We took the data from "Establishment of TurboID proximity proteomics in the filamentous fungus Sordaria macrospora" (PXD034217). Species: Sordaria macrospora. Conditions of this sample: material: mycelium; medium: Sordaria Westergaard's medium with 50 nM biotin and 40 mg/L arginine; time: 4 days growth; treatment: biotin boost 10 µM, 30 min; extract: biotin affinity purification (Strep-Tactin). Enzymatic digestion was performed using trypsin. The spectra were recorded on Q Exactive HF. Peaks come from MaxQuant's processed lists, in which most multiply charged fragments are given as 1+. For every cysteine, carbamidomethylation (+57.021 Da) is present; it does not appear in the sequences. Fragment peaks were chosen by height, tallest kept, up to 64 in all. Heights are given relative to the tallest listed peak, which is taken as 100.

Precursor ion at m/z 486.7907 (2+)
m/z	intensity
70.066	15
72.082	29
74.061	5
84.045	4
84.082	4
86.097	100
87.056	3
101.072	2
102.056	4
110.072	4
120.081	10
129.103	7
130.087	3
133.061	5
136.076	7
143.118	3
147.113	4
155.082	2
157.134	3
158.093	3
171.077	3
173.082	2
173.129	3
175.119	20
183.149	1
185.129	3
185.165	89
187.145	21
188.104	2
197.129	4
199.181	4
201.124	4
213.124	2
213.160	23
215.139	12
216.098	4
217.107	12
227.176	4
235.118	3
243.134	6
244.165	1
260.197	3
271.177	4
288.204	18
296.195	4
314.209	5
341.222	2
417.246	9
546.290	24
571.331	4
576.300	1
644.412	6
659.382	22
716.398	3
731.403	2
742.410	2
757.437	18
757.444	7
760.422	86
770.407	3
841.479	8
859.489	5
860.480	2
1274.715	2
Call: LVTLEELR - 0.99
Formula: C43H77N11O14 | Calculated mass: 971.5651 Da | Precursor error: +1.7 ppm | Explained intensity: 72% | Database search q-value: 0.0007 | Protein match: Nitrate reductase [NADPH] (SMACR_01692, A0A8S9A6W3) | Organism: Sordaria macrospora | Measured neutral mass: 971.567 Da
Matched peaks:
imm. V: 72.082
imm. T: 74.061
imm. E-H2O: 84.045
imm. L/I: 86.097
imm. E: 102.056
y1-NH3: 158.093
internal VT-CO: 173.129
y1: 175.119
a2: 185.165
internal TL-CO: 187.145
internal TL-H2O: 197.129
internal VT: 201.124
b2: 213.160
internal TL: 215.139
internal LE: 243.134
y2-NH3: 271.177
y2: 288.204
b3-H2O: 296.195
b3: 314.209
y3: 417.246
y4: 546.290
y6-H2O: 742.410
y6: 760.422
y7-H2O: 841.479
y7: 859.489